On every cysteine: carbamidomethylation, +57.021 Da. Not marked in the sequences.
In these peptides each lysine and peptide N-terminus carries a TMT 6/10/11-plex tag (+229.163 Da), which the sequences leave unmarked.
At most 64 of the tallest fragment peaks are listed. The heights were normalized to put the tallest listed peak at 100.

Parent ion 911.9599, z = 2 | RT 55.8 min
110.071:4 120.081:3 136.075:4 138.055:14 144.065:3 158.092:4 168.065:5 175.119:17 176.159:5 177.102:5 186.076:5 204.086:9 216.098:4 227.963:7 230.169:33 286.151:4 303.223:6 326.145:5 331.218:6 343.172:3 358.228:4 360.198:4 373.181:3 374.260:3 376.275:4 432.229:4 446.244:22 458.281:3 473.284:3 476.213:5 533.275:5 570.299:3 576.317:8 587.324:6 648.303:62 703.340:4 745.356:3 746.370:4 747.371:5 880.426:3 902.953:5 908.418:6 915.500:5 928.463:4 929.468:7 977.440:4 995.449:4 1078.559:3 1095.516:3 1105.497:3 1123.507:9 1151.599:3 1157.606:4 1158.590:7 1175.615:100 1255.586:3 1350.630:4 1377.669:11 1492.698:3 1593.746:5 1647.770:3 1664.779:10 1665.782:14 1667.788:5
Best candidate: TDSDPYSQINLGQR
Confidence in the match: confident
Precursor mass error: -0.4 ppm
Explained intensity: 70%
Bond coverage: 12 of 13
Source protein: dynamin GTPase (Drp1, Q8IHG0)
Order not fixed by the main ion series: G12-Q13
Identified fragments:
110.071 4 unassigned
120.081 3 unassigned
136.075 4 immonium Y
138.055 14 unassigned
144.065 3 unassigned
158.092 4 y1-NH3
168.065 5 unassigned
175.119 17 y1
176.159 5 unassigned
177.102 5 unassigned
186.076 5 unassigned
204.086 9 unassigned
216.098 4 SQ internal
227.963 7 unassigned
230.169 33 cleaved tag
286.151 4 y2-NH3
303.223 6 a1
326.145 5 unassigned
331.218 6 b1
343.172 3 y3-NH3
358.228 4 unassigned
360.198 4 y3
373.181 3 unassigned
374.260 3 unassigned
376.275 4 unassigned
432.229 4 unassigned
446.244 22 b2
458.281 3 unassigned
473.284 3 y4
476.213 5 PYSQ internal
533.275 5 b3
570.299 3 y5-NH3
576.317 8 unassigned
587.324 6 y5
648.303 62 b4
703.340 4 PYSQIN internal
745.356 3 b5
746.370 4 unassigned
747.371 5 unassigned
880.426 3 a6
902.953 5 parent-H2O++
908.418 6 b6
915.500 5 y8
928.463 4 unassigned
929.468 7 unassigned
977.440 4 b7-H2O
995.449 4 b7
1078.559 3 y9
1095.516 3 a8
1105.497 3 b8-H2O
1123.507 9 b8
1151.599 3 unassigned
1157.606 4 y10-H2O
1158.590 7 y10-NH3
1175.615 100 y10
1255.586 3 unassigned
1350.630 4 b10
1377.669 11 y12
1492.698 3 y13
1593.746 5 unassigned
1647.770 3 unassigned
1664.779 10 unassigned
1665.782 14 unassigned
1667.788 5 unassigned

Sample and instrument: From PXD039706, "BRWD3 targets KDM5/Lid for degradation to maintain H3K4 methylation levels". organism=Drosophila melanogaster. Proteins were proteolysed with trypsin. The instrument was Orbitrap Fusion, and the fragmentation method was HCD.